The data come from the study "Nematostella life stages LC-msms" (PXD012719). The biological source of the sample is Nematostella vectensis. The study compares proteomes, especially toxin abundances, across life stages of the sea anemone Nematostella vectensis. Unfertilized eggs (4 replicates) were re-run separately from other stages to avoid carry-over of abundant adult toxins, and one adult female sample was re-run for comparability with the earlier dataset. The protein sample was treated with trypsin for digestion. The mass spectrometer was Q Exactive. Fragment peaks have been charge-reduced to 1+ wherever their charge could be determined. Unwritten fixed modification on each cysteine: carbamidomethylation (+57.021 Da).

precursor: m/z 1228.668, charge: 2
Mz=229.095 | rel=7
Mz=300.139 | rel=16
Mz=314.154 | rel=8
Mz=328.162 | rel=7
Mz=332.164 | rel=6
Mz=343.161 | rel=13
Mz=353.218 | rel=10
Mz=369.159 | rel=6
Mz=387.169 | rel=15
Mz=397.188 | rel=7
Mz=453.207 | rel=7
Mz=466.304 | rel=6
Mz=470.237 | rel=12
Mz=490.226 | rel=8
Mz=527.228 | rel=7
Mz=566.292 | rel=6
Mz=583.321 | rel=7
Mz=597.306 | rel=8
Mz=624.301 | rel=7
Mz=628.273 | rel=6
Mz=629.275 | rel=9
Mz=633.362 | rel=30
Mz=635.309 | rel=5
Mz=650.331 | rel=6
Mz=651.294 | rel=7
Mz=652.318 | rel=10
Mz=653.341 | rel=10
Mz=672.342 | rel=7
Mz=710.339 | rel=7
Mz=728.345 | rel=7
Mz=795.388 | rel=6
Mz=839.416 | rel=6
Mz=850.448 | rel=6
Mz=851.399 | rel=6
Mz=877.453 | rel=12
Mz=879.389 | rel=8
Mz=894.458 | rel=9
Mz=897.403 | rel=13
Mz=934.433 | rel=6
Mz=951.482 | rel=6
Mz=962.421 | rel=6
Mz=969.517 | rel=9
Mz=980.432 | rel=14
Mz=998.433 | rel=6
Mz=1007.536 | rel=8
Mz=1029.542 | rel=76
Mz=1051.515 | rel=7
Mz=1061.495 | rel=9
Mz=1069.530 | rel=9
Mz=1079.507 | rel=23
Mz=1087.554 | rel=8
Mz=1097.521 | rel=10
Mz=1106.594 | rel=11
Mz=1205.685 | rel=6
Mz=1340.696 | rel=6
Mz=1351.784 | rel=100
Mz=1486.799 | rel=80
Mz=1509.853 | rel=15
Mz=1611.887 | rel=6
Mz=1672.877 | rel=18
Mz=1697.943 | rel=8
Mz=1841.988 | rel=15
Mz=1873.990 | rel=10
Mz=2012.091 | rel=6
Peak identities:
m/z 1351.784: y13
m/z 1841.988: y19
m/z 1509.853: y15
m/z 969.517: y20-NH3 2+
m/z 1697.943: y17
m/z 1087.554: b12-H2O
m/z 314.154: b3-H2O
m/z 2012.091: y21
m/z 332.164: b3
Peptide: MSILGLGSSTGTPPEGITAEVLVVK - very likely
PTMs: none | Formula: C108H186N26O36S | Bond coverage: 6 of 24 | Source protein: Carboxypeptidase Q (NEMVEDRAFT_v1g186283, A7S6G6) | Protein positions: 141-165 | Protein's organism: Nematostella vectensis | Observed mass: 2455.321 Da